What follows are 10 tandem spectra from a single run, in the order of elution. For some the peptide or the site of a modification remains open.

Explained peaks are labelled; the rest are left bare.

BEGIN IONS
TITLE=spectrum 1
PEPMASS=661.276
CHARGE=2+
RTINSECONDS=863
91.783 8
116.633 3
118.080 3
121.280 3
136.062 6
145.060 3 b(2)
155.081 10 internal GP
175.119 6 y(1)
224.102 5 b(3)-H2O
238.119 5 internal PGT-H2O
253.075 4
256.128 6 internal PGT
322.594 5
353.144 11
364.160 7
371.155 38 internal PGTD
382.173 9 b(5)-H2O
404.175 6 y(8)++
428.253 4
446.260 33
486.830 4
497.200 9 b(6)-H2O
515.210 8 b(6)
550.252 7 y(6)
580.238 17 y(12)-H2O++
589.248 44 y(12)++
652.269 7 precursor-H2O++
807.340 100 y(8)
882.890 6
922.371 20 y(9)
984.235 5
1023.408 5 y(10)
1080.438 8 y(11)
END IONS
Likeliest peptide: SGPGTDPC[+57.0215]GSSSGR
Match probability: 0.99
Lower-ranked matches: nothing close
Calculated mass: 1320.5364 Da | Source protein: 5,6-dihydroxyindole-2-carboxylic acid oxidase (Tyrp1, P07147) | Residues: 49-62 | Observed mass: 1320.537 Da

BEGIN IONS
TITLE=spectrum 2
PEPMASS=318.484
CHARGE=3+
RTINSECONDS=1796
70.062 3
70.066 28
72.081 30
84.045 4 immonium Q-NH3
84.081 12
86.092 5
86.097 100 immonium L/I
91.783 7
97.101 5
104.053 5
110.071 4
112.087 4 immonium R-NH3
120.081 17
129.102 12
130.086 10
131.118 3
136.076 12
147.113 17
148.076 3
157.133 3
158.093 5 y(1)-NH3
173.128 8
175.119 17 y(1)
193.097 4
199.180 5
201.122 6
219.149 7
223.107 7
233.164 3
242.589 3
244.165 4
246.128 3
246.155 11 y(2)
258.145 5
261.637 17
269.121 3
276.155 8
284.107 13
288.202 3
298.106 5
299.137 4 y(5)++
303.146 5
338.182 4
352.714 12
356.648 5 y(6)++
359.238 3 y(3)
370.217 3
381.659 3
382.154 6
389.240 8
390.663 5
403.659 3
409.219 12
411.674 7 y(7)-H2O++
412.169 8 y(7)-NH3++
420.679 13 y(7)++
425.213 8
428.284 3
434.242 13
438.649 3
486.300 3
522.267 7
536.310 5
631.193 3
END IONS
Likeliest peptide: LQDAEIAR and a calcium ion in place of two protons (+37.947 Da), position not fixed by the fragments
Match probability: 0.90
Lower-ranked matches: nothing close
Source protein: Protein S100-A6 (S100a6, P14069) | Residues: 48-55 | Observed mass: 952.430 Da

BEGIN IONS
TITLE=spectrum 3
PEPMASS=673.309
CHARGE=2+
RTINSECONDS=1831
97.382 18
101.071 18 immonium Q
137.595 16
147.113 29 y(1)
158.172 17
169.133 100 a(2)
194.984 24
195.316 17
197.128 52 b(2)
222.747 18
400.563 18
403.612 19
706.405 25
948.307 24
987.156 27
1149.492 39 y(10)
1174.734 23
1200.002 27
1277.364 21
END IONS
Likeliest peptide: PVEDEDDTGLQK
Match probability: 0.60
Lower-ranked matches: nothing close
Observed mass: 1344.603 Da

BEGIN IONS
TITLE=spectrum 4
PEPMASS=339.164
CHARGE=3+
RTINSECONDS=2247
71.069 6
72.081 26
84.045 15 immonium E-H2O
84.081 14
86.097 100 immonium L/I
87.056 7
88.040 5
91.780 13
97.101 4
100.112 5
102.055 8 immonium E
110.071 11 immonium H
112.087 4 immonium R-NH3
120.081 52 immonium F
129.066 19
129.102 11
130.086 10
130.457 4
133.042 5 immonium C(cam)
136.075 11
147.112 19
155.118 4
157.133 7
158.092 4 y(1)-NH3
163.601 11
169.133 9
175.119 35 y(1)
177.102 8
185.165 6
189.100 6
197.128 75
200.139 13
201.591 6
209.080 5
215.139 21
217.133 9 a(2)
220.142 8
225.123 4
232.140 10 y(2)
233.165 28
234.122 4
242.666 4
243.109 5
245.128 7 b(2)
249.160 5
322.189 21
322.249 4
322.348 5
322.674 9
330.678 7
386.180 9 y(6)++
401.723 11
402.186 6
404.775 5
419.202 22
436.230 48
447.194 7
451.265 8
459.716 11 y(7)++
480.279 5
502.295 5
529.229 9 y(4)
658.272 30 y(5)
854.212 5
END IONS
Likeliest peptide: PFIEC[+57.0215]HGR
Match probability: 0.99
Lower-ranked matches: nothing close
Calculated mass: 1014.4705 Da | Observed mass: 1014.470 Da

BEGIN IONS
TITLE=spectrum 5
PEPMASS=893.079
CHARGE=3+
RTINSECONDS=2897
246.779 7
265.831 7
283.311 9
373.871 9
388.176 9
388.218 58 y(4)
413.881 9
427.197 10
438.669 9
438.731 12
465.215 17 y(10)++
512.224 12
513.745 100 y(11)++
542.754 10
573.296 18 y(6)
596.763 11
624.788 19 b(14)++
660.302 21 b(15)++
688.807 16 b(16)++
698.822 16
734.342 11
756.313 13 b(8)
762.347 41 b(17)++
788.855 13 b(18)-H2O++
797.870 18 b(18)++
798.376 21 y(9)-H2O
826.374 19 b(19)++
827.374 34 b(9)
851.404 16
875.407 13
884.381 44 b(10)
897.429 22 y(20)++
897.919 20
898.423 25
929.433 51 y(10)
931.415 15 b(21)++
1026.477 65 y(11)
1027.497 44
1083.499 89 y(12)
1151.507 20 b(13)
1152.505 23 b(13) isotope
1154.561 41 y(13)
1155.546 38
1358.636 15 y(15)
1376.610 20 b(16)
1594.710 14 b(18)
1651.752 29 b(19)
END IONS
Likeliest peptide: GAP[+15.9949]GDRGEAGPP[+15.9949]GPAGFAGPP[+15.9949]GADGQP[+15.9949]GAK
Match probability: 0.35
Lower-ranked matches: nothing close
Observed mass: 2676.215 Da

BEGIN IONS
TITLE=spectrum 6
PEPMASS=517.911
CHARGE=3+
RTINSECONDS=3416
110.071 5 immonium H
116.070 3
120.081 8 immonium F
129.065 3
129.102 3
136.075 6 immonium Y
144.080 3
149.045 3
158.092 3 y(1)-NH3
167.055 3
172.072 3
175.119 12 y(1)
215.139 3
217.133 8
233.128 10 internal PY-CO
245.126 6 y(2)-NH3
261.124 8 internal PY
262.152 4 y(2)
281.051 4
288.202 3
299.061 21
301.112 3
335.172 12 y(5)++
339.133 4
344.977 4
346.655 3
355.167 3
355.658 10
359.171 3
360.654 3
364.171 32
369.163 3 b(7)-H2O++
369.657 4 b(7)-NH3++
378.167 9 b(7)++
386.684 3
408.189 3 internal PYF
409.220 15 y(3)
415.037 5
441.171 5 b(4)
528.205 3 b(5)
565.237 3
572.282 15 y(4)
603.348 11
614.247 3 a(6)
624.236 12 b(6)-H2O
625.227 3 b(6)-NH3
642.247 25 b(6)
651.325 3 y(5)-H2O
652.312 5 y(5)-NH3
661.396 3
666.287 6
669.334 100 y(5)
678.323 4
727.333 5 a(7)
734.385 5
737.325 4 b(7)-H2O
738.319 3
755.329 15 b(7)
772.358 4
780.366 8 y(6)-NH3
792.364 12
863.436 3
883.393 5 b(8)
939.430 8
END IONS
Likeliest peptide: STDHSNLQPYFSR
Match probability: 0.99
Lower-ranked matches: nothing close
Calculated mass: 1550.7114 Da | Observed mass: 1550.711 Da

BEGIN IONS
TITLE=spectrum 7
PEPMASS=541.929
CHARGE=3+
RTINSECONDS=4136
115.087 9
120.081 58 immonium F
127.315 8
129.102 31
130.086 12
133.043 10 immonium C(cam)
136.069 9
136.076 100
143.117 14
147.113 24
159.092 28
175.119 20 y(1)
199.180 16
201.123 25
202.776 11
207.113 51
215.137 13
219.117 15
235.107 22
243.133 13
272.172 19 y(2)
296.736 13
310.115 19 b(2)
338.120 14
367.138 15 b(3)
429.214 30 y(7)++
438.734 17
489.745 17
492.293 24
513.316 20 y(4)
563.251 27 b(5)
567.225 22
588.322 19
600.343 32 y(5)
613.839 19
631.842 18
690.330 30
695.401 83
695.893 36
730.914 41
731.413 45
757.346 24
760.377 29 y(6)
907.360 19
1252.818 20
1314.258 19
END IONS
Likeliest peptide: [+57.0215]-DHGPVFGPC[+57.0215]SQLPR
Match probability: 0.45
Lower-ranked matches: DH[+57.0215]GPVFGPC[+57.0215]SQLPR (0.25)
Observed mass: 1622.765 Da

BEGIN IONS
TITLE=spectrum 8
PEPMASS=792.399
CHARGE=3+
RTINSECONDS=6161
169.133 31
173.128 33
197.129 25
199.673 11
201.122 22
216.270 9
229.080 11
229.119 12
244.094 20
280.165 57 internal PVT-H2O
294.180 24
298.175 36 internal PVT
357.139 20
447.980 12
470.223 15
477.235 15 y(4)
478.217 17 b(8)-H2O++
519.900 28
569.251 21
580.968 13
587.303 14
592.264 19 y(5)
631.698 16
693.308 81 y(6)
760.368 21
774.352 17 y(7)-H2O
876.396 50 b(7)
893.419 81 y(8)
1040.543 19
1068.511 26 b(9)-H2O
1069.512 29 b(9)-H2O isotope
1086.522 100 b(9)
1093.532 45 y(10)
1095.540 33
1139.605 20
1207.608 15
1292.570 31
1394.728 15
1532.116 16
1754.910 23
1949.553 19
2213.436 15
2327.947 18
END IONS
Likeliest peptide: EIYFHGEPIPVTVTVTN[+0.9840]NTDK
Match probability: 0.50
Lower-ranked matches: EIYFHGEPIPVTVTVTNN[+0.9840]TDK (0.35)
Source protein: S-arrestin (Sag, P20443) | Residues: 213-233 | Observed mass: 2374.175 Da

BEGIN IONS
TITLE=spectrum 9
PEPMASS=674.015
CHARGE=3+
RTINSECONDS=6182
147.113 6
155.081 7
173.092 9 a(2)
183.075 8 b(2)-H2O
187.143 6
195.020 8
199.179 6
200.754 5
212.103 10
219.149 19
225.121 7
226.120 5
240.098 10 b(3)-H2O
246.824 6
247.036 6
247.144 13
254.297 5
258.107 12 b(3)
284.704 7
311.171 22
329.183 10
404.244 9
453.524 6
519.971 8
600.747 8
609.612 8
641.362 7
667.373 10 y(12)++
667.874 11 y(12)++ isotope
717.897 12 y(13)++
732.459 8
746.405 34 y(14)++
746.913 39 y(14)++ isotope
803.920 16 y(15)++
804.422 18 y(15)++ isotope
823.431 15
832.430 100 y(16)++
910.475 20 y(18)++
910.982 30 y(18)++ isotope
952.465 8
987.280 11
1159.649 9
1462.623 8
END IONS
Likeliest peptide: EAGVGN[+0.9840]GTSAPVRLPFSGFR
Match probability: 0.90
Lower-ranked matches: nothing close
Calculated mass: 2019.0174 Da | Source protein: m7GpppX diphosphatase (Dcps, Q9DAR7) | Residues: 28-47 | Observed mass: 2019.023 Da

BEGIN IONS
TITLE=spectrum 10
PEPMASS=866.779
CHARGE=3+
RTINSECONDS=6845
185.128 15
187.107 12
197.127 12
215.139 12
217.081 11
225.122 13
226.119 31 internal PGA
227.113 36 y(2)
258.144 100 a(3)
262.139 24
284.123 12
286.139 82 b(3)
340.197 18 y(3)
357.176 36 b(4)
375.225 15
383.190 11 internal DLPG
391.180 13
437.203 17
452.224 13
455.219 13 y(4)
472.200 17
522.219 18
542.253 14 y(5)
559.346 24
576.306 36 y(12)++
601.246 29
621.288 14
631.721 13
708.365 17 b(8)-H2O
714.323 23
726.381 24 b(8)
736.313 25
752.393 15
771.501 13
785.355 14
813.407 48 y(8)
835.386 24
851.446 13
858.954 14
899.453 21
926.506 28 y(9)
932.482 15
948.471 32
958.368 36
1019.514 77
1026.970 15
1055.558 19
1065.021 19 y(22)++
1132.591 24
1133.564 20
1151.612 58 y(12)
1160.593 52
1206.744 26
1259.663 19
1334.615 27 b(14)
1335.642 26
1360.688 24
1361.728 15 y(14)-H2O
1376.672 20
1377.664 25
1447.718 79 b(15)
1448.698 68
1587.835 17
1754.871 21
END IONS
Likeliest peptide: VADALANAAGHLDDLPGALSALSDLHA
Match probability: 0.90
Lower-ranked matches: nothing close
Calculated mass: 2597.3085 Da | Observed mass: 2597.315 Da

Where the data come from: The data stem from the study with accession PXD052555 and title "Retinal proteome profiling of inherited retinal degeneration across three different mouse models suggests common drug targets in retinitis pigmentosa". The sample was obtained from Mus musculus. The sample: material: retina; genotype: Pde6b rd10 homozygous; health: retinitis pigmentosa model; time: postnatal day 38; setting: dark rearing to postnatal day 28, then cyclic light rearing for 9 days; sex: male. The proteins underwent trypsin digestion. The instrument was Q Exactive, and the fragmentation method was HCD.